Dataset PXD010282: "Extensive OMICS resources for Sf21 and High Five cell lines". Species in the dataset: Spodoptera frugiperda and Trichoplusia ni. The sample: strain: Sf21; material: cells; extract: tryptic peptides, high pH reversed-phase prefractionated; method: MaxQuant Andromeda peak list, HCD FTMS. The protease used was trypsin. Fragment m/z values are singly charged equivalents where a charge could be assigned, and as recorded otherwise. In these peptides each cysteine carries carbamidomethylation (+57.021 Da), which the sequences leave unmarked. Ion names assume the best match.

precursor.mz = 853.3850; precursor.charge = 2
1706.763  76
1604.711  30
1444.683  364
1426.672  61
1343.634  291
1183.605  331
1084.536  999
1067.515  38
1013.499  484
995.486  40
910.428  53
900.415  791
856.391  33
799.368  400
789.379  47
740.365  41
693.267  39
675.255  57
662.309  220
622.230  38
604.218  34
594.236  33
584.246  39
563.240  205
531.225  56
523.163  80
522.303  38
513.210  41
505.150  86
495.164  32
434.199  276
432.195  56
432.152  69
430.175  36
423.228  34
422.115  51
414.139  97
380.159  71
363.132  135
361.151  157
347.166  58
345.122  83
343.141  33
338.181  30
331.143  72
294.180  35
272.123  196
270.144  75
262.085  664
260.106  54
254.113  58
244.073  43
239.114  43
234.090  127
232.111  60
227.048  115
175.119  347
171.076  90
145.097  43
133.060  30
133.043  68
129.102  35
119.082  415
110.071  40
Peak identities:
110.071	imm. H
133.043	imm. C(cam)
175.119	y1
232.111	int(CV-CO)
234.090	a2
239.114	int(TH)
244.073	b2-H2O
260.106	int(CV)
262.085	b2
331.143	int(CVA)
338.181	int(THV)
343.141	int(TCV-H2O)
345.122	b3-H2O
347.166	y3
361.151	int(TCV)
363.132	b3
422.115	int(CTC)
434.199	y4
505.150	b4-H2O
523.163	b4
563.240	y5
594.236	a5
604.218	b5-H2O
622.230	b5
662.309	y6
675.255	b6-H2O
693.267	b6
799.368	y7
900.415	y8
995.486	y9-H2O
1013.499	y9
1067.515	y10-NH3
1084.536	y10
1183.605	y11
1343.634	y12
1426.672	y13-H2O
1444.683	y13
1604.711	y14
What it could be:
1) TCTCVAITHVESGDR (prob. 0.99)
Modifications: only the fixed ones
Chemical formula: C67H112N22O26S2
Monoisotopic mass: 1704.7560 Da
Mass error: -0.3 ppm
Explained intensity: 78%
Backbone bonds with an ion: 13 of 14
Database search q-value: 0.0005
Residues the ladder does not order: G13-D14